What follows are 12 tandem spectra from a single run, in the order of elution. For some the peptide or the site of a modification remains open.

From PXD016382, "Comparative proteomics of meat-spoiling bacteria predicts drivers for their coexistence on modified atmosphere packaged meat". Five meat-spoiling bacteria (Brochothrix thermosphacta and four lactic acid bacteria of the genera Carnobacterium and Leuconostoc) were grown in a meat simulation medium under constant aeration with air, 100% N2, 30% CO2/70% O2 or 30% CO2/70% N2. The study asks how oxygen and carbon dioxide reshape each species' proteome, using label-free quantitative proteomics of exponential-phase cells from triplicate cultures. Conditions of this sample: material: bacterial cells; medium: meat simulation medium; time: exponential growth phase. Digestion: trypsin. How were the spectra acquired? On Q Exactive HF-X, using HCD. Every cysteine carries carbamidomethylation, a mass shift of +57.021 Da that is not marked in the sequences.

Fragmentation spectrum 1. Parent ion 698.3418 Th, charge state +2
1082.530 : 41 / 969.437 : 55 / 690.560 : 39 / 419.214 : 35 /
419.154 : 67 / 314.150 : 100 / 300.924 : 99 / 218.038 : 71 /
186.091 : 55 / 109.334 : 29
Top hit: GQQIGTM[Oxidation]GSTGQSK
How sure: 60%
Other contenders: none
Annotated peaks: 314.150 = b3, 969.437 = y10, 1082.530 = y11

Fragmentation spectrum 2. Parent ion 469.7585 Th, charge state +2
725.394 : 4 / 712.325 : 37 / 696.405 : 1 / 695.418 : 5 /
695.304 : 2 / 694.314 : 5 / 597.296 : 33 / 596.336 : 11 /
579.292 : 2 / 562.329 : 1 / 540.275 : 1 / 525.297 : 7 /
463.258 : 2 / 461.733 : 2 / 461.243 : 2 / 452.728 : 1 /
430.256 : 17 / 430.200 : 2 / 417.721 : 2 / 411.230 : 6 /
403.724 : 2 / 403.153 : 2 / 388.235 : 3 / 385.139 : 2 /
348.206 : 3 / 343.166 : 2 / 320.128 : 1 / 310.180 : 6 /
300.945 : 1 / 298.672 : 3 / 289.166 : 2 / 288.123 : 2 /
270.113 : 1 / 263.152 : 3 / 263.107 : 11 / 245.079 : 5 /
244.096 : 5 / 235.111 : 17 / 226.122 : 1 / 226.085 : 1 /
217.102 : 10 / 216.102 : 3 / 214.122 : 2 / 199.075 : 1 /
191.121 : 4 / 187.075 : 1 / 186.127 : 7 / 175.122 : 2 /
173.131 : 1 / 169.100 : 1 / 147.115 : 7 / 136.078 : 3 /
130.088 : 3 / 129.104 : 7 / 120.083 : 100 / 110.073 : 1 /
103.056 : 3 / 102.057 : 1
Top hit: NVYVTASGK
How sure: 90%
Other contenders: none
Bond coverage: 4 of 8
Annotated peaks: 186.127 = a2, 129.104 = y1-H2O, 147.115 = y1, 725.394 = y7, 136.078 = immonium Y, 130.088 = y1-NH3, 461.243 = prec-NH3++, 463.258 = y5, 214.122 = b2, 562.329 = y6

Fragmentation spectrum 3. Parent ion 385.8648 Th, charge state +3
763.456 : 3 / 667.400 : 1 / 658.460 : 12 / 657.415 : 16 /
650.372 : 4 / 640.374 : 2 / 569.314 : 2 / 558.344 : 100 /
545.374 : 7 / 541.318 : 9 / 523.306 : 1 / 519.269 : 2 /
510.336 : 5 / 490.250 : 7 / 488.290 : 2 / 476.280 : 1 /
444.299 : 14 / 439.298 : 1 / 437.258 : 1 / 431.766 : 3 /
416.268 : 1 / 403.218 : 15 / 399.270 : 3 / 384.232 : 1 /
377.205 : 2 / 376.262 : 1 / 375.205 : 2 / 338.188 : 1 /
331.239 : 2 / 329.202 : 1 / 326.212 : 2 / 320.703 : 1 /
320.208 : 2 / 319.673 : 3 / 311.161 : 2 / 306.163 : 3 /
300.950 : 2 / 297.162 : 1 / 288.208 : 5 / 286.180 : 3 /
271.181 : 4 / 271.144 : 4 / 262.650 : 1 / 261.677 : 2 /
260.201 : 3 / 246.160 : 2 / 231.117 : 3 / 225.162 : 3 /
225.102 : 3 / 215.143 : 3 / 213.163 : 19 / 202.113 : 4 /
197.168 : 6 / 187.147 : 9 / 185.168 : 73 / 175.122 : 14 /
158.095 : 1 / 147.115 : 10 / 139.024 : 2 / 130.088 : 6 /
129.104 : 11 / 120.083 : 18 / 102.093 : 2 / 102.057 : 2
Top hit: FKNEFSPMR
How sure: 90%
Other contenders: none
Bond coverage: 5 of 8
Annotated peaks: 120.083 = immonium F, 403.218 = y3, 175.122 = y1, 490.250 = y4, 202.113 = y3++, 306.163 = y2, 102.057 = immonium E, 519.269 = b4, 158.095 = y1-NH3

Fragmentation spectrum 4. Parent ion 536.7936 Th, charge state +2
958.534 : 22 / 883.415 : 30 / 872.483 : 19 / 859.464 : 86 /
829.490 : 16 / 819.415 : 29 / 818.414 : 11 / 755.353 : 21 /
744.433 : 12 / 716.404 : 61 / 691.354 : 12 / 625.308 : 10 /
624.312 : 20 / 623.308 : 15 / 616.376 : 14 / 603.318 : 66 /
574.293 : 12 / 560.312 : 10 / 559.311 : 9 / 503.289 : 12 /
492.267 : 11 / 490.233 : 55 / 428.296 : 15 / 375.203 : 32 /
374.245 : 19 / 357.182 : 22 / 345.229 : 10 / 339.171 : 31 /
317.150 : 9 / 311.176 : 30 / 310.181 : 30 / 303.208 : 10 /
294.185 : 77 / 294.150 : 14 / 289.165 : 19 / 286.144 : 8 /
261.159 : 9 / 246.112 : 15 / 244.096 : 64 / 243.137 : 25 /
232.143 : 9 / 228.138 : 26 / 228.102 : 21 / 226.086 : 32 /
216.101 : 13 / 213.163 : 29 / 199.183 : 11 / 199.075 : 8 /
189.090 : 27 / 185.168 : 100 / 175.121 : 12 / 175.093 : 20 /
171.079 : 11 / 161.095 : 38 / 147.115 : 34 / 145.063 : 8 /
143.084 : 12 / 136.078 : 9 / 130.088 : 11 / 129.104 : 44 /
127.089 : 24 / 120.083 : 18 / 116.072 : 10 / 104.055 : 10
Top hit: ENILIDGGNK
How sure: 99%
Other contenders: none
Bond coverage: 7 of 9
Protein match: MBL fold metallo-hydrolase (CNY62_11615, A0A1D2LHJ4)
Position in protein: 49-58
Taxon: Brochothrix thermosphacta
Annotated peaks: 603.318 = y6, 244.096 = b2, 716.404 = y7, 490.233 = y5, 129.104 = y1-H2O, 147.115 = y1, 226.086 = b2-H2O, 375.203 = y4, 339.171 = b3-H2O, 357.182 = b3, 829.490 = y8, 216.101 = a2, 130.088 = y1-NH3, 261.159 = y2, 286.144 = int(IDG)
Likely interfering peptide: TSGAMMM[Oxidation]LGR (2+), giving 175.121 = y1, 189.090 = b2, 232.143 = y2, 246.112 = b3, 317.150 = b4, 345.229 = y3, 492.267 = y4, 623.308 = y5

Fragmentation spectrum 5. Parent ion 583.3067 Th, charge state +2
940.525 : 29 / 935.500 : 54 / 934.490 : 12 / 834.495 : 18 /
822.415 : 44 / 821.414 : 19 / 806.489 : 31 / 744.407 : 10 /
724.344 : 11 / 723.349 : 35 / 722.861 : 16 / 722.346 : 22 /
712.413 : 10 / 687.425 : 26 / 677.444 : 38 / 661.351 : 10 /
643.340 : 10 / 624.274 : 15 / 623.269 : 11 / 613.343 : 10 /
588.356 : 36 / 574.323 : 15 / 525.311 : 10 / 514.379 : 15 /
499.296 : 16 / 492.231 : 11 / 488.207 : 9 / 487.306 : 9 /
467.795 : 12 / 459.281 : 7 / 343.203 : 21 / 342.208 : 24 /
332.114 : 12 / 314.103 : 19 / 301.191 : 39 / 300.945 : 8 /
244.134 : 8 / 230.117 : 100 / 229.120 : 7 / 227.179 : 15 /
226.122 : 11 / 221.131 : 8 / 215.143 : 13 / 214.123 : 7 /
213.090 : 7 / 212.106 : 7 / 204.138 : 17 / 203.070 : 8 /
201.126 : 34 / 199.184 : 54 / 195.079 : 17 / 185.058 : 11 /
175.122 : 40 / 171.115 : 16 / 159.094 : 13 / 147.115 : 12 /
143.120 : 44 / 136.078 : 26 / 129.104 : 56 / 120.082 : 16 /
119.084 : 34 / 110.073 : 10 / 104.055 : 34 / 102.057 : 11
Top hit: DSEFVTALQR
How sure: 90%
Other contenders: none
Bond coverage: 6 of 9
Protein match: Replication restart protein PriA (priA, A0A1D2LDI7)
Position in protein: 145-154
Taxon: Brochothrix thermosphacta
Annotated peaks: 175.122 = y1, 588.356 = y5, 687.425 = y6, 314.103 = b3-H2O, 834.495 = y7, 120.082 = immonium F, 332.114 = b3, 185.058 = b2-H2O, 102.057 = immonium E, 487.306 = y4, 203.070 = b2
Likely interfering peptide: TQIVVMGMER (2+), giving 230.117 = b2, 343.203 = b3, 492.231 = y4, 722.346 = y6, 821.414 = y7

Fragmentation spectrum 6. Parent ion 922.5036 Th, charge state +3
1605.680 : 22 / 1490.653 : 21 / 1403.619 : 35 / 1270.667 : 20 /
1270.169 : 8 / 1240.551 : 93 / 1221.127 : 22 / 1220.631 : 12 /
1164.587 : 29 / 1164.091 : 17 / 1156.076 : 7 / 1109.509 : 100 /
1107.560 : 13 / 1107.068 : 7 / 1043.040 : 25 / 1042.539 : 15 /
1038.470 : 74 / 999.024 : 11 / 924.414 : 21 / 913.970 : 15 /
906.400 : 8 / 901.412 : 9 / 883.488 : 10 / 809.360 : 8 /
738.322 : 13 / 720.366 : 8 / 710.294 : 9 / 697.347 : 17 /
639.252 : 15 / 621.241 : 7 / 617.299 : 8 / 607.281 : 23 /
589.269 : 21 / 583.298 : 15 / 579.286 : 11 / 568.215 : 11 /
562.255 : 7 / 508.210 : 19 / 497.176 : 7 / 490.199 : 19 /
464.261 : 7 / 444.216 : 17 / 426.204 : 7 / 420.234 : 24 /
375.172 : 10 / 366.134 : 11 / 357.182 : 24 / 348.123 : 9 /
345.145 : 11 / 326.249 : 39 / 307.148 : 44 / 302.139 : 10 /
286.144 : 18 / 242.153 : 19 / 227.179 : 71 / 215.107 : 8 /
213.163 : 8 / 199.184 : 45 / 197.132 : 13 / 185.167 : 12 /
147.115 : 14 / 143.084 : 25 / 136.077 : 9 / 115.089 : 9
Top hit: IIVINESGIAEQGTHEQLIANAGPYK
How sure: 90%
Other contenders: none
Bond coverage: 9 of 25
Annotated peaks: 227.179 = b2, 199.184 = a2, 326.249 = b3, 1164.587 = y22++ iso1, 1043.040 = y20++ iso1, 357.182 = int(INE), 1221.127 = y23++ iso1, 1270.667 = y24++ iso1, 242.153 = int(GIA), 1164.091 = y22++, 444.216 = int(INES), 1042.539 = y20++, 913.970 = y17++, 147.115 = y1, 1107.560 = y21++ iso1, 1220.631 = y23++, 999.024 = y19++, 136.077 = immonium Y, 1270.169 = y24++, 464.261 = y4, 1107.068 = y21++

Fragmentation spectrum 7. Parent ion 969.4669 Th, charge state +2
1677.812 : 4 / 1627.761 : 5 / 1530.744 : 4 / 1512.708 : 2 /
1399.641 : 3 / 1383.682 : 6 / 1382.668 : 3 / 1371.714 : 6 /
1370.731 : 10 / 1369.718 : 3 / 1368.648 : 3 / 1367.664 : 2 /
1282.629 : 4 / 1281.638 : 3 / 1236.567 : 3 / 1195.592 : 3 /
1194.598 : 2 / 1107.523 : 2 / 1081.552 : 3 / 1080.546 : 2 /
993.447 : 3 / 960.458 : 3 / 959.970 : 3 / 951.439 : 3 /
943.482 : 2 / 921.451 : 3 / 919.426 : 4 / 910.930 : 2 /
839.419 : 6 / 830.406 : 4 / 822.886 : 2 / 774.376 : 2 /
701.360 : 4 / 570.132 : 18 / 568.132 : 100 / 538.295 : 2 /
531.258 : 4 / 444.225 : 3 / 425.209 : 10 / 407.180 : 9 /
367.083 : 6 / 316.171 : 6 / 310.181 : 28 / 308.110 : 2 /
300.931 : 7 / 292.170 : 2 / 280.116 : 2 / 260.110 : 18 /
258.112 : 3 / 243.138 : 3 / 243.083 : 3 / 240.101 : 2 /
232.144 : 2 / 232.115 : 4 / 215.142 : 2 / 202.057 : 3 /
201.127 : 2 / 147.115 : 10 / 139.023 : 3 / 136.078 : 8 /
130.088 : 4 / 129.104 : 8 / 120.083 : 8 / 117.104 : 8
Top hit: EQLEEAGM[Oxidation]IFSGVSPDGR
How sure: 90%
Other contenders: none
Bond coverage: 6 of 17
Protein match: CTP synthase (pyrG, A0A1D2JY35)
Position in protein: 472-489
Taxon: Brochothrix thermosphacta
Annotated peaks: 120.083 = immonium F, 531.258 = y5, 921.451 = y9, 960.458 = prec-H2O++, 258.112 = b2, 444.225 = y4, 774.376 = y8, 232.144 = y2, 240.101 = b2-H2O
Likely interfering peptide: VCFFTSNHIEYIDYK (2+), giving 147.115 = y1, 260.110 = b2, 310.181 = y2, 407.180 = b3, 425.209 = y3, 538.295 = y4, 701.360 = y5, 830.406 = y6, 943.482 = y7, 1080.546 = y8, 1194.598 = y9, 1382.668 = y11

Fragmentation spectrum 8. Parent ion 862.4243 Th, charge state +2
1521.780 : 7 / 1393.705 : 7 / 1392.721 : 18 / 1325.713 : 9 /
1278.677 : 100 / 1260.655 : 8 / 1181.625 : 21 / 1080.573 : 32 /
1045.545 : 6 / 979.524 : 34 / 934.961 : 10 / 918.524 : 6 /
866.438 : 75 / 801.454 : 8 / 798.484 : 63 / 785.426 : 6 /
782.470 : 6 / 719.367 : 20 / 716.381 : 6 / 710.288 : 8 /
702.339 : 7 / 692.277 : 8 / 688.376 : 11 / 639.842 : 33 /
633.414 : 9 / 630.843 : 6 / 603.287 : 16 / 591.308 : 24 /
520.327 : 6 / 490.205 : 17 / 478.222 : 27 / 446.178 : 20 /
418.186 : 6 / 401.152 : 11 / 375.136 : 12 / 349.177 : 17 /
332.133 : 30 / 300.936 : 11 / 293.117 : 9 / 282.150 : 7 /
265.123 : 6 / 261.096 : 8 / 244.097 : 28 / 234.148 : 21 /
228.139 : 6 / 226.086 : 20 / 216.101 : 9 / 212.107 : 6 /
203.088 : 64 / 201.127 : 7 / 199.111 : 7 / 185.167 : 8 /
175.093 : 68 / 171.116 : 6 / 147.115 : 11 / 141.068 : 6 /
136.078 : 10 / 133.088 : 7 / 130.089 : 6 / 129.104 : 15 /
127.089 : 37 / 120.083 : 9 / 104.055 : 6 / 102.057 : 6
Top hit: AMENPTTIFQIEDSK
How sure: 99%
Other contenders: none
Bond coverage: 13 of 14
Protein match: DNA topoisomerase 3 (topB, A0A2X0QJF9)
Position in protein: 477-491
Taxon: Brochothrix thermosphacta
Annotated peaks: 1278.677 = y11, 866.438 = y7, 175.093 = a2, 203.088 = b2, 979.524 = y8, 639.842 = y11++, 1080.573 = y9, 332.133 = b3, 244.097 = int(EN), 478.222 = y4, 591.308 = y5, 1181.625 = y10, 234.148 = y2, 226.086 = int(EN-H2O), 719.367 = y6, 446.178 = b4, 1392.721 = y12, 349.177 = y3, 129.104 = y1-H2O, 375.136 = int(MEN), 147.115 = y1, 688.376 = int(PTTIFQ), 216.101 = int(EN-CO), 120.083 = immonium F, 1260.655 = y11-H2O, 261.096 = int(ME), 702.339 = y6-NH3, 199.111 = int(PT), 130.089 = y1-NH3, 104.055 = immonium M, 171.116 = int(PT-CO), 630.843 = y11-H2O++, 102.057 = immonium E, 212.107 = int(NP)

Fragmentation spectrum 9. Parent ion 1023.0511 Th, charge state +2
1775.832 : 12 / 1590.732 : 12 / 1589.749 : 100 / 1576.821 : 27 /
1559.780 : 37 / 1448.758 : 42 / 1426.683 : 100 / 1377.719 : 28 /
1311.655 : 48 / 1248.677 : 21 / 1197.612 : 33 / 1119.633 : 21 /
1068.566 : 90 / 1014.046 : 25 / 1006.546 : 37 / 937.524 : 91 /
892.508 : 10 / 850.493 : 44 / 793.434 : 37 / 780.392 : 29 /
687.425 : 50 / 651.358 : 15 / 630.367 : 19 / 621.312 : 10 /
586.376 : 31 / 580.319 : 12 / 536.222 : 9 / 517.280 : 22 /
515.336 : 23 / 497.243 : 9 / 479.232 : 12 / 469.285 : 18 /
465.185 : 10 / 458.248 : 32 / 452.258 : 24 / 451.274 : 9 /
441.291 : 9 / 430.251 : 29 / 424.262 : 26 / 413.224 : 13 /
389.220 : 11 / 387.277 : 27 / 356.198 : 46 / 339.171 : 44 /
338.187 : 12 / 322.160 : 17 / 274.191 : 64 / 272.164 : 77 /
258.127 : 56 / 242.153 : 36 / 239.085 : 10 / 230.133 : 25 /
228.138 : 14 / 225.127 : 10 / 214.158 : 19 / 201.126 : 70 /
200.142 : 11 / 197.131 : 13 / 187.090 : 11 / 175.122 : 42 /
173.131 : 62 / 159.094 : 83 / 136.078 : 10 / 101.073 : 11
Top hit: QLNIQAEEINVYIQDVR
How sure: 99%
Other contenders: none
Bond coverage: 15 of 16
Annotated peaks: 274.191 = y2, 356.198 = b3, 339.171 = b3-NH3, 175.122 = y1, 1448.758 = y12, 793.434 = y6, 1006.546 = y8, 1559.780 = y13-NH3, 242.153 = b2, 1377.719 = y11, 1576.821 = y13, 1014.046 = prec-H2O++, 452.258 = b4-NH3, 517.280 = y4, 1119.633 = y9, 1248.677 = y10, 630.367 = y5, 214.158 = a2, 469.285 = b4, 651.358 = b6-NH3, 580.319 = b5-NH3, 338.187 = b3-H2O, 101.073 = a1, 389.220 = y3, 225.127 = b2-NH3, 892.508 = y7, 136.078 = immonium Y, 451.274 = b4-H2O, 441.291 = a4
Likely interfering peptide: TVAWYDNEMSYTAQLVR (2+), giving 201.126 = b2, 272.164 = b3, 387.277 = y3, 458.248 = b4, 515.336 = y4, 586.376 = y5, 621.312 = b5, 687.425 = y6, 850.493 = y7, 937.524 = y8, 1068.566 = y9, 1197.612 = y10, 1311.655 = y11, 1426.683 = y12, 1589.749 = y13, 1775.832 = y14

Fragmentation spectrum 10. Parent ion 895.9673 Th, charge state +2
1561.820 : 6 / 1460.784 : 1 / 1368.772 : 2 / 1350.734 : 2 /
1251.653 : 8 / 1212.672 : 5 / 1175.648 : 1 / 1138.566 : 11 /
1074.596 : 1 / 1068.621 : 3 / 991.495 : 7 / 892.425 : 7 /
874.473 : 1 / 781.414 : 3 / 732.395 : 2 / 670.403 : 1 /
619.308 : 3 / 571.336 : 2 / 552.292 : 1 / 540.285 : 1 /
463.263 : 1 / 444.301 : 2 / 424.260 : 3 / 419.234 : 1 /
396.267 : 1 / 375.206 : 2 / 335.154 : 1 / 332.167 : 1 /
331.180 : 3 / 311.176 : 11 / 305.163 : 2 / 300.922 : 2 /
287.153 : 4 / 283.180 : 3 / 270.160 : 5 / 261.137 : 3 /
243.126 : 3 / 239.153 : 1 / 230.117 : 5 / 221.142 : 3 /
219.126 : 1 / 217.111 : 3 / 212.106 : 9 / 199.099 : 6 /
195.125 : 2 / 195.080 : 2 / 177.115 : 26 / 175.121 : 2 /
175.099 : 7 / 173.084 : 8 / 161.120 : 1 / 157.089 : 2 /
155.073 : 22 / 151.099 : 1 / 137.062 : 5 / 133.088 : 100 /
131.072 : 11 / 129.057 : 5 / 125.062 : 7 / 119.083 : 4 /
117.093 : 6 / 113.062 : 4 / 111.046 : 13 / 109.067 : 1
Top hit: TQPNVLFVCLGNICR
How sure: 99%
Other contenders: none
Bond coverage: 9 of 14
Annotated peaks: 1138.566 = y9, 212.106 = b2-H2O, 1251.653 = y10, 892.425 = y7, 991.495 = y8, 1561.820 = y13, 230.117 = b2, 781.414 = y13++, 619.308 = y5, 732.395 = y6, 175.121 = y1, 540.285 = b5, 335.154 = y2

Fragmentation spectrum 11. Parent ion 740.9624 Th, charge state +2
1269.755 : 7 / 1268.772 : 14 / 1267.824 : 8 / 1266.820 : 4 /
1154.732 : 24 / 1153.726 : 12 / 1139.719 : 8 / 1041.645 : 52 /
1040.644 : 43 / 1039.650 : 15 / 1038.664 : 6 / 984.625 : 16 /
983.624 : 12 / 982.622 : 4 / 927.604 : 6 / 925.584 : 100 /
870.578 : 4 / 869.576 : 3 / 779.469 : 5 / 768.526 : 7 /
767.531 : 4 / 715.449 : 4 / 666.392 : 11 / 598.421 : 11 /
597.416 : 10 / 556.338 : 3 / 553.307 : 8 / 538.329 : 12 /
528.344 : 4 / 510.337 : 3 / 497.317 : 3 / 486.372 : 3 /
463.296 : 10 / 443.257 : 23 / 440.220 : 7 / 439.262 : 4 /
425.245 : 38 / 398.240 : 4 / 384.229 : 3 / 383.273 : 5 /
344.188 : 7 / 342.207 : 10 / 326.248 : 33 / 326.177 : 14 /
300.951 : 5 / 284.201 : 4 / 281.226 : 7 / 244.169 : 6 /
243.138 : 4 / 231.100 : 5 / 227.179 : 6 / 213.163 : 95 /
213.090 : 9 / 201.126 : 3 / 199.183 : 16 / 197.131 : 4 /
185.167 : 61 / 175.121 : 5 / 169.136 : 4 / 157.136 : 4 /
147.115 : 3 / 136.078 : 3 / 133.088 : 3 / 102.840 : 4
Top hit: VIETIPINDLLLK
How sure: 99%
Other contenders: none
Bond coverage: 7 of 12
Protein match: Putative magnesium efflux pump (yhdP, A0A2X0RRQ0)
Position in protein: 293-305
Taxon: Brochothrix thermosphacta
Annotated peaks: 925.584 = y8, 213.163 = b2, 185.167 = a2, 425.245 = b4-H2O, 443.257 = b4, 199.183 = int(LL-CO), 326.177 = int(IET-H2O), 1268.772 = y11, 538.329 = b5-H2O, 666.392 = int(PINDLL), 463.296 = y8++, 342.207 = b3, 213.090 = int(ET-H2O), 553.307 = int(PINDL), 1139.719 = y10, 440.220 = int(PIND), 344.188 = int(IET), 227.179 = int(LL), 1038.664 = y9, 231.100 = int(ET), 528.344 = a5, 243.138 = int(IE), 715.449 = y6, 486.372 = y4, 147.115 = y1, 556.338 = b5

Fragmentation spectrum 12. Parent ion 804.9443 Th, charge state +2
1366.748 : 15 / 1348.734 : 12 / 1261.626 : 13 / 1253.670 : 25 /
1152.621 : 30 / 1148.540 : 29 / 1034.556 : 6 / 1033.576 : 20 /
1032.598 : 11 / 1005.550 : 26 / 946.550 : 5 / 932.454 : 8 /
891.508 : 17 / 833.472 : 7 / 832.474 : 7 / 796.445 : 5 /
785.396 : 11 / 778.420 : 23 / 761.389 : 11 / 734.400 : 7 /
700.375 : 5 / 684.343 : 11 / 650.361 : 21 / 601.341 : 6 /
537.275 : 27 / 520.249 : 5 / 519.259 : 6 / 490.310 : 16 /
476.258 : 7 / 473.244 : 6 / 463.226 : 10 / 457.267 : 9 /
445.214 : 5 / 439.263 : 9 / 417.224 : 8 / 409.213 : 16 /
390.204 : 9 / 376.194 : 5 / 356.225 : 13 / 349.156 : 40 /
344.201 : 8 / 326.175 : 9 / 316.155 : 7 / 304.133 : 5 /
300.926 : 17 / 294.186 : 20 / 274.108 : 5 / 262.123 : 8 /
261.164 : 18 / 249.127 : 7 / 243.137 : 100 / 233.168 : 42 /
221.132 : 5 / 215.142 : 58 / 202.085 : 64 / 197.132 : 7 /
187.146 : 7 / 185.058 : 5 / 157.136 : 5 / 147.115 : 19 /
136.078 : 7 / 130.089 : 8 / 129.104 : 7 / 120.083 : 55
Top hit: LELTFNIQLQDFK
How sure: 99%
Other contenders: none
Bond coverage: 11 of 12
Protein match: DUF1149 domain-containing protein (BTBSAS_40093, A0A1D2KE80)
Position in protein: 55-67
Taxon: Brochothrix thermosphacta
Annotated peaks: 243.137 = b2, 215.142 = a2, 120.083 = immonium F, 1152.621 = y9, 537.275 = y4, 1005.550 = y8, 1253.670 = y10, 778.420 = y6, 650.361 = y5, 294.186 = y2, 147.115 = y1, 891.508 = y7, 409.213 = y3, 1366.748 = y11, 356.225 = b3, 1348.734 = y11-H2O, 761.389 = y6-NH3, 439.263 = b4-H2O, 457.267 = b4, 130.089 = y1-NH3, 262.123 = int(FN), 129.104 = y1-H2O, 476.258 = int(LTFN), 249.127 = int(TF), 519.259 = y4-H2O, 221.132 = int(TF-CO), 520.249 = y4-NH3, 700.375 = b6-H2O
Likely interfering peptide: SNFIDTFTFFNEK (2+), giving 202.085 = b2, 349.156 = b3, 390.204 = y3, 684.343 = y5, 785.396 = y6, 1148.540 = y9, 1261.626 = y10